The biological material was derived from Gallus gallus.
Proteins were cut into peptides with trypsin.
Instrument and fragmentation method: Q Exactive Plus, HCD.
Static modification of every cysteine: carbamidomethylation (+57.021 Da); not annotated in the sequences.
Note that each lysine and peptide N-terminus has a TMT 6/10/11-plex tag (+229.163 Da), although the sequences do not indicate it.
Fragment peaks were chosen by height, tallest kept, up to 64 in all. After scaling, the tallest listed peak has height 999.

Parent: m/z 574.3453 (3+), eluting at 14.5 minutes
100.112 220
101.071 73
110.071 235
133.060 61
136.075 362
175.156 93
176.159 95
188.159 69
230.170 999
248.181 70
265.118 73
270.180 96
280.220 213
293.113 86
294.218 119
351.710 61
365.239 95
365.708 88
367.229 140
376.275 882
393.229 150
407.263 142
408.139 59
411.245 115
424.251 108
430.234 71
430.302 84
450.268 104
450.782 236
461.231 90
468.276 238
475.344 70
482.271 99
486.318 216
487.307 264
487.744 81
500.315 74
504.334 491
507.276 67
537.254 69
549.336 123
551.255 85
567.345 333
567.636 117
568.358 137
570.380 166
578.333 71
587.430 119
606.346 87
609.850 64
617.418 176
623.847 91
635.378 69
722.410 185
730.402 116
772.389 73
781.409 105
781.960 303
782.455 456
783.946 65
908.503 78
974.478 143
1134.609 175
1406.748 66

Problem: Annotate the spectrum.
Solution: 376.275 y1, 475.344 y2, 635.378 y3, 722.410 y4, 411.245 y5++, 908.503 y6, 1134.609 y8, 587.430 b1, 294.218 b1++, 407.263 b3++, 450.782 b4++, 500.315 b5++, 623.847 b7++, 230.170 cleaved tag

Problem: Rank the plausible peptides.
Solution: KPESVSCVK [99%]

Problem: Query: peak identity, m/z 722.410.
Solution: m/z 722.410 is assigned as y4, that is, the last 4 residues (SCVK), charge 1+.

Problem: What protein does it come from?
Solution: Actin filament-associated protein 1 (AFAP1, Q90738), residues 536 to 544.

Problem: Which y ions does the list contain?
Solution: y1, y2, y3, y4, y5, y6 and y8.